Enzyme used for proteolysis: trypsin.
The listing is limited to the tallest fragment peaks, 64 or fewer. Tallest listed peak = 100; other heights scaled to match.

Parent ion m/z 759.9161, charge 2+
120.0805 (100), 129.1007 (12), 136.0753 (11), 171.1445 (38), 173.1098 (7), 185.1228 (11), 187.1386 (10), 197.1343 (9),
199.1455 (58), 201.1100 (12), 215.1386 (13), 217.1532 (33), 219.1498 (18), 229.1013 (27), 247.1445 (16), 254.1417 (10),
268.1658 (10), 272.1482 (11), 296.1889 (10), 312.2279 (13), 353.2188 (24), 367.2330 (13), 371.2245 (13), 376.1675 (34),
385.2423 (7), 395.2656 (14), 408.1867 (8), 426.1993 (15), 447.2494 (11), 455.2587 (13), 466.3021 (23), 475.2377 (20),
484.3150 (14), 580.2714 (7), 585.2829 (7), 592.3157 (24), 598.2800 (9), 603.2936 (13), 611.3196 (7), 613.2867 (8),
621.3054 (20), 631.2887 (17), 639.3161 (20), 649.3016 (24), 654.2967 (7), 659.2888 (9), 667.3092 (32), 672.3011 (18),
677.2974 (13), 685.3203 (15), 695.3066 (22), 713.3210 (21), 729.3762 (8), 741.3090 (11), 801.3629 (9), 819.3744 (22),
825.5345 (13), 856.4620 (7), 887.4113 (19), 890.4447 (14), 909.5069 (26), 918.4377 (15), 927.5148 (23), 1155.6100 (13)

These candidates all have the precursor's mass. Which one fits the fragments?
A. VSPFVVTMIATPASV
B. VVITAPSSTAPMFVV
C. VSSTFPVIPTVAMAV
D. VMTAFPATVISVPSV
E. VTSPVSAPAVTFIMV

B fits best. b and y ions matched: 0 for A, 8 for B, 0 for C, 0 for D and 1 for E.

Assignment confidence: 99%
Peak labels: 120.0805 = Imm-F, 199.1455 = b2, 217.1532 = y2, 312.2279 = b3, 376.1675 = int. PMF, 385.2423 = int. VITA, 395.2656 = b4-H2O, 466.3021 = b5-H2O, 475.2377 = int. PMFV, 484.3150 = b5, 592.3157 = y5, 856.4620 = b9, 909.5069 = b10-H2O, 927.5148 = b10, 1155.6100 = b12